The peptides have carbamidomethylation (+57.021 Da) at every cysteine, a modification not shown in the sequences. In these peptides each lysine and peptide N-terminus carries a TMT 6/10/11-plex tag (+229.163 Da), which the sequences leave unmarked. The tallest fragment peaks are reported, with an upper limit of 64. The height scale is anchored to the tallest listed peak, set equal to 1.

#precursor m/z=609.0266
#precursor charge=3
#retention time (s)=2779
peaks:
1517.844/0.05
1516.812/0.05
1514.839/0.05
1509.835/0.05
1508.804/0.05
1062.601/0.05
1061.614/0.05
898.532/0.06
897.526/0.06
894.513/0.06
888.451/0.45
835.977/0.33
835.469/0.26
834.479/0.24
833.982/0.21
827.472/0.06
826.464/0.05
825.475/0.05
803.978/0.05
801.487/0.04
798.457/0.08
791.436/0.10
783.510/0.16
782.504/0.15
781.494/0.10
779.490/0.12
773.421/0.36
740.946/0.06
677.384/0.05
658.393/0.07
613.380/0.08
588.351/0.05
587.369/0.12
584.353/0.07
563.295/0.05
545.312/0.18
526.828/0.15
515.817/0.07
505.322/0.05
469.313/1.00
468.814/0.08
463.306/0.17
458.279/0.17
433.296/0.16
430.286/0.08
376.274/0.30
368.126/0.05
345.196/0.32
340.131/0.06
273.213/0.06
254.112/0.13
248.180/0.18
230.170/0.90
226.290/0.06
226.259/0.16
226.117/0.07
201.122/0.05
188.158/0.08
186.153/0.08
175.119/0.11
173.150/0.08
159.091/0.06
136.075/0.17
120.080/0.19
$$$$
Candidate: DLSLDDFKGK [very high]
Calculated monoisotopic mass: 1824.0601 Da | Mass error: -1.2 ppm | Share of listed intensity explained: 49% | Backbone bonds with an ion: 8 of 9 | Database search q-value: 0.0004 | Protein match: Thioredoxin-dependent peroxide reductase, mitochondrial (PRDX3, P30048) | Position in protein: 84-93 | Organism: Homo sapiens | Precursor neutral mass: 1824.058 Da
Fragment ions: y4²⁺ (469.313), whole tag (230.170), b6 (888.451), b5 (773.421), b1 (345.196), y1 (376.274), F immonium (120.080), b3 (545.312), b2 (458.279), y2 (433.296), y5²⁺ (526.828), a2 (430.286), b4 (658.393), y9²⁺ (740.946), int(DFKG) (677.384)

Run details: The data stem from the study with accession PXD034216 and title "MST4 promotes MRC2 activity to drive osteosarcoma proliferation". Derived from Homo sapiens. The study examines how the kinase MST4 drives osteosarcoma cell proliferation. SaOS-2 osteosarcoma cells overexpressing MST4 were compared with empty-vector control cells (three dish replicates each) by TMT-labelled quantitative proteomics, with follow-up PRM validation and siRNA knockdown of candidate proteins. Recorded for this sample: strain: SaOS-2; material: osteosarcoma cells; tmt mix: MST4 overexpression and empty vector control, three replicates each. Protease used: trypsin. Data were collected with HCD fragmentation on Orbitrap Fusion.